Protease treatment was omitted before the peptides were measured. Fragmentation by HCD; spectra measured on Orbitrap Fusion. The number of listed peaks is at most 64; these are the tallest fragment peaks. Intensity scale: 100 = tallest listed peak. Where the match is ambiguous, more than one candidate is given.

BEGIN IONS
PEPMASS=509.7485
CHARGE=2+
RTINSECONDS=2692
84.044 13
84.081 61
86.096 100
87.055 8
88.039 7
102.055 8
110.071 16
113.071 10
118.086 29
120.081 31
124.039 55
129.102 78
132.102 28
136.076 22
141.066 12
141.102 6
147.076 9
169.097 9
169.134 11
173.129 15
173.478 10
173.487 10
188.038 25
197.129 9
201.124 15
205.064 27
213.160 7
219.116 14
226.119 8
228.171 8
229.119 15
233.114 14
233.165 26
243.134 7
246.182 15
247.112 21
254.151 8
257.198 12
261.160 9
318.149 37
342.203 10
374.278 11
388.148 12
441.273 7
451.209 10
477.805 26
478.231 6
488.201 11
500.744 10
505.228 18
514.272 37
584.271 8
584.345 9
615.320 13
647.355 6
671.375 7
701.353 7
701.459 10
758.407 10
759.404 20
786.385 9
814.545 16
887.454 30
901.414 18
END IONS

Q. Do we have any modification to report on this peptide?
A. Yes, this peptide carries oxidation on M1.

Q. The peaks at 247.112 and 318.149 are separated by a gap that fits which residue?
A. Observed 71.037, residue mass 71.037, matched to alanine (A).

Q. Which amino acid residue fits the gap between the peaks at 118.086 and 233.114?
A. That is a gap of 115.028, so it matches aspartate (D) (residue mass 115.027).

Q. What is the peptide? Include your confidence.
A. M(ox)VAPVTGNDV
Posterior probability: 99%
Could also be: none

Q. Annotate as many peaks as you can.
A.
- 118.086: y1
- 233.114: y2
- 505.228: y5
- 701.353: y7
- 247.112: b2
- 318.149: b3
- 514.272: b5
- 615.320: b6
- 786.385: b8
- 901.414: b9
- 488.201: y5-17
- 254.151: b3-64
- 219.116: a2
- 500.744: prec-18^2
- 388.148: internal TGND
- 584.271: internal PVTGND
- 87.055: immonium N
- 88.039: immonium D
Likely co-fragmented peptide: KLDQVSSEI (2+), giving y1 132.102, b5 584.345, b6 671.375, b7 758.407, b8 887.454